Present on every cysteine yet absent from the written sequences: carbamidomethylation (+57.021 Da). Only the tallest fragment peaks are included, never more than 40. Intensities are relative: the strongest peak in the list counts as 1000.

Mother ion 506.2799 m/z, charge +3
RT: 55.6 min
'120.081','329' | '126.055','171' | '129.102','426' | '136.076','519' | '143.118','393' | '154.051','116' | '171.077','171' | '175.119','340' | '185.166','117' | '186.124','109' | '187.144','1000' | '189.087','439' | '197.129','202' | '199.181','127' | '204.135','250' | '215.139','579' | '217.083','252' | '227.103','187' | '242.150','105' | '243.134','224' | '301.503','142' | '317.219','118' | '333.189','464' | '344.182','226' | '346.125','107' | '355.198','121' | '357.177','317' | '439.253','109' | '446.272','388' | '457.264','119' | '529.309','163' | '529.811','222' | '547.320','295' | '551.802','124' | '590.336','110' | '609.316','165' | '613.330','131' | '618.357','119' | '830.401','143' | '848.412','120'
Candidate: TIELLVDDATLASR
Match confidence: 99%
Modifications: none
Chemical formula: C65H113N17O24
Precursor error: +2.3 ppm
Bonds covered: 9 of 13
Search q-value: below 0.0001
Source protein: Dihydroxy-acid dehydratase (ilvD, A0ABY6I9G1)
Residues: 561-574
Organism: Streptomyces peucetius
Measured neutral mass: 1515.818 Da
Marked peaks: y1 (175.119), y3 (333.189), y4 (446.272), y5 (547.320), y6 (618.357), y8 (848.412), b2 (215.139), b3 (344.182), b4 (457.264), y5-H2O (529.309), y8-H2O (830.401), b2-H2O (197.129), b4-H2O (439.253), a2 (187.144), internal IE (243.134)

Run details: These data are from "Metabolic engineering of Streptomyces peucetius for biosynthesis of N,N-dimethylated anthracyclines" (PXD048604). The biological material was derived from Streptomyces peucetius subsp. caesius. Protease: trypsin. Mass spectrometer: Q Exactive HF. Fragmentation method: HCD.